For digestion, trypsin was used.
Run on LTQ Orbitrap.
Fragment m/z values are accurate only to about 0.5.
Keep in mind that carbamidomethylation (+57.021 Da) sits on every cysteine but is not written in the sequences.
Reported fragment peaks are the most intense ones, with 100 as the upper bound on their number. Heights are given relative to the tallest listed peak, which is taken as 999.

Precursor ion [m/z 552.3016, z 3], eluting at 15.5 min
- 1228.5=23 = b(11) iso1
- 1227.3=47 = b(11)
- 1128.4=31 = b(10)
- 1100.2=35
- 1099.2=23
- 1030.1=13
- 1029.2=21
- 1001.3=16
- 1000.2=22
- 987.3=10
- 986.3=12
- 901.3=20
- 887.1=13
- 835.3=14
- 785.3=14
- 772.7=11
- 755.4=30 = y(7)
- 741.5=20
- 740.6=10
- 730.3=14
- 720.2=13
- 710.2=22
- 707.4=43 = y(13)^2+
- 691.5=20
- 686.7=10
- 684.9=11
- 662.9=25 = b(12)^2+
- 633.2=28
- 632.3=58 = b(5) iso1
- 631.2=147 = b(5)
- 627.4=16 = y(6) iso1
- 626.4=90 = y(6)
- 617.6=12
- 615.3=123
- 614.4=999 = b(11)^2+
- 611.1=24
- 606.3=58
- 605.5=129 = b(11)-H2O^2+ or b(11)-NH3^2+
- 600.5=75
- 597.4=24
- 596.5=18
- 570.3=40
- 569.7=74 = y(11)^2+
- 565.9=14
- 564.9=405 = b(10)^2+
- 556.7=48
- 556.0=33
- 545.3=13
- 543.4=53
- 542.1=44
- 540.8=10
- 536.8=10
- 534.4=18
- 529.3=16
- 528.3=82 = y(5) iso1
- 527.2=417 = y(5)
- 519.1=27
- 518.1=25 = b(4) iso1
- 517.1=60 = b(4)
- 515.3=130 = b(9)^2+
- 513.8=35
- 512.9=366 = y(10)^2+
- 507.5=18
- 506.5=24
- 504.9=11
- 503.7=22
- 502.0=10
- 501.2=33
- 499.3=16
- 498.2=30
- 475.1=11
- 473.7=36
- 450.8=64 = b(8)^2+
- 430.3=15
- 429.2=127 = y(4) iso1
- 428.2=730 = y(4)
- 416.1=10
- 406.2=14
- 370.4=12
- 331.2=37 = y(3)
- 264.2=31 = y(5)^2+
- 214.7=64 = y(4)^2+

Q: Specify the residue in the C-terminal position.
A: That is arginine (R).

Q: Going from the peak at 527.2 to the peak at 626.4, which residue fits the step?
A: The gap amounts to 99.2; the matching residue is valine (V) at residue mass 99.1.

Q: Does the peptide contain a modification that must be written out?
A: Modifications to report: none.

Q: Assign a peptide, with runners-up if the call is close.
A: LKQFNPGDEVVPGVR (0.99)

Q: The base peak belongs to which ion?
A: m/z 614.4 corresponds to b(11)^2+, i.e. the first 11 residues (LKQFNPGDEVV), charge 2+.

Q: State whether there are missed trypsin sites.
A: Missed cleavages: 1; C-terminal to K2.